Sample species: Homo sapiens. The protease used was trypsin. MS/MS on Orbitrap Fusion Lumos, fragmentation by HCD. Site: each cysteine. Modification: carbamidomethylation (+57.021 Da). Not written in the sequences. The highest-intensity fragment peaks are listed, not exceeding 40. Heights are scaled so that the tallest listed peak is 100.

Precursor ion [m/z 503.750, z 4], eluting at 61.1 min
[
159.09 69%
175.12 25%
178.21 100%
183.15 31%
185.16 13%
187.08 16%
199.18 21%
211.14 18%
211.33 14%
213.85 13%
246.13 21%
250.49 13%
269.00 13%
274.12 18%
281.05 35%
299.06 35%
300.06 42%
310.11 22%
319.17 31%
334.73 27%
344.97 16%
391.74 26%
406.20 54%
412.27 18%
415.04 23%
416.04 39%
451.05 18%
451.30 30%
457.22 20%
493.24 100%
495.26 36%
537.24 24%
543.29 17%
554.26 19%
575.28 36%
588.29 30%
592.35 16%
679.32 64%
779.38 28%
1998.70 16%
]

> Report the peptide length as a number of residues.
17 residues long.

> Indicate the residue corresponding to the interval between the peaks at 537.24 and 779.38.
The step is 242.14; lysine (K) with a diglycine remnant of ubiquitin has residue mass 242.14 and matches it.

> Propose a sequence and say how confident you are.
1. DGHLNK(gg)PICIAWSSSGR (confidence 99%)

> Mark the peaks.
  159.09 imm. W
  175.12 y1
  183.15 internal PI-CO
  211.14 internal PI
  246.13 internal WS-CO
  274.12 internal WS
  310.11 b3
  319.17 y3
  406.20 y4
  493.24 y5
  495.26 b8++
  537.24 b5
  575.28 b9++
  679.32 y6
  779.38 b6

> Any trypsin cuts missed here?
It has none.